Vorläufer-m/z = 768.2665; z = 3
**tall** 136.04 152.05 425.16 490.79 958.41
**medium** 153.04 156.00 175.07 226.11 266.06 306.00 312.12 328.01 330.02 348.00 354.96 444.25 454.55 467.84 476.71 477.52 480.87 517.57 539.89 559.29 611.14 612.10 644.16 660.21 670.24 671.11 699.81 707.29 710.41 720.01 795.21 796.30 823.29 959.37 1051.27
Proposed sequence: HQQES[Phospho]DFS[Phospho]GAYS[Phospho]DADLHR
Certainty: high
Alternatives: none
Chemical formula: C86H126N27O42P3; Monoisotopic mass: 2301.7767 Da; Precursor mass error: +0.4 ppm; Bonds covered: 6 of 17; Protein: Ubiquitin carboxyl-terminal hydrolase 42 (Usp42, B2RQC2); Residues: 1223-1240; Measured neutral mass: 2301.778 Da
Assignments: [(175.07, "y1"), (312.12, "y2"), (425.16, "y3"), (611.14, "y5"), (266.06, "b2"), (476.71, "b7^2"), (710.41, "b17^3"), (795.21, "y7-H3PO4"), (958.41, "y8-H3PO4"), (707.29, "b6-H3PO4"), (539.89, "b9-H3PO4^2"), (136.04, "imm. Y"), (612.10, "y5 iso1"), (959.37, "y8-H3PO4 iso1")]

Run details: The sample was sourced from Mus musculus. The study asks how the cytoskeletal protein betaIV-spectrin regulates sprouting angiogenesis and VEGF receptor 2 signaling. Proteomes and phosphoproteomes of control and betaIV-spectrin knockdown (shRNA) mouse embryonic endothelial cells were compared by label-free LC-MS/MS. Conditions of this sample: material: endothelial cells; extract: phosphopeptide enrichment, TiO2. Spectra were acquired on Orbitrap Fusion Lumos. MS2 resolution: low (0.5 m/z tolerance).